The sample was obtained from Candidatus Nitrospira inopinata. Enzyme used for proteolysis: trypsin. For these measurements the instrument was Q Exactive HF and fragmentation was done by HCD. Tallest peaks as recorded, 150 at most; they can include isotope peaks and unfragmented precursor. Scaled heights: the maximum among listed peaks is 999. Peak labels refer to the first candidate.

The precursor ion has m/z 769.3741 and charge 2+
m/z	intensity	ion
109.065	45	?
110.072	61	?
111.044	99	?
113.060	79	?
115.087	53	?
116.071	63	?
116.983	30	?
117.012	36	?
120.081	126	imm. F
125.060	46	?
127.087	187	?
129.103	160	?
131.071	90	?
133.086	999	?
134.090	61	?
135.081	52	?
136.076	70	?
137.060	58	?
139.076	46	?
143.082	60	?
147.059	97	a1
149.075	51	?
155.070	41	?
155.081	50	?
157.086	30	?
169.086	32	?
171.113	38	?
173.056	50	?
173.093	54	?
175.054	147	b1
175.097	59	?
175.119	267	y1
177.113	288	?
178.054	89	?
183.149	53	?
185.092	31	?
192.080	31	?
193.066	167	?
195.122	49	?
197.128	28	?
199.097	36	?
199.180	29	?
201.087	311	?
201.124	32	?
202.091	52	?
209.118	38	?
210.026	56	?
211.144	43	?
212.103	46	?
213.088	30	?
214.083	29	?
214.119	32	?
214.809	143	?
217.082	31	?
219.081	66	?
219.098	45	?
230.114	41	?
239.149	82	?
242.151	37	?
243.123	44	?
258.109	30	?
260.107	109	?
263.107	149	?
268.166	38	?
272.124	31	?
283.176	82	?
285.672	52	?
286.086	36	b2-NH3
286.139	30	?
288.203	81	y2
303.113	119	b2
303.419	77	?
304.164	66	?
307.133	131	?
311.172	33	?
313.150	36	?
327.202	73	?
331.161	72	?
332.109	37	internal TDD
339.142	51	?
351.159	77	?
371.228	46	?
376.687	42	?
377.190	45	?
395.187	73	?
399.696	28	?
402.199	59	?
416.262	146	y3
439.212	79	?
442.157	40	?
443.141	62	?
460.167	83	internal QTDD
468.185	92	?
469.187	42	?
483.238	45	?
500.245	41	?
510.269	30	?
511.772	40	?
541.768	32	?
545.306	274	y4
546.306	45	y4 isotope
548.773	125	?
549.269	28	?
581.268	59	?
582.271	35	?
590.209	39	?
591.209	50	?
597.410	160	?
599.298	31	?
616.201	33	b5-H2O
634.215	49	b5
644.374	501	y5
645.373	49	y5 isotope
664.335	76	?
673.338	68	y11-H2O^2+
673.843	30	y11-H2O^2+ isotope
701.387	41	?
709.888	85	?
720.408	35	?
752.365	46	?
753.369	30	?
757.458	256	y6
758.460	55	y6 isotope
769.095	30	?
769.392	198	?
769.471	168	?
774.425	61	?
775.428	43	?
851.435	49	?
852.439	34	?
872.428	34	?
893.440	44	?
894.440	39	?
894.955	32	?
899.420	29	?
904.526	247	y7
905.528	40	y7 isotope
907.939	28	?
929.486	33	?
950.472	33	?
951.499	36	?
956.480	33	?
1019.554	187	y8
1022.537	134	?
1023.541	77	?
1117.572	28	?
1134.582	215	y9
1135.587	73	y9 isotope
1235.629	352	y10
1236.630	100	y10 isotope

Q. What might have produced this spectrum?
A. [+43.0058]-MQTDDFIVEQLR (confidence 90%)

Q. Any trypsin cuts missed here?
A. None were missed.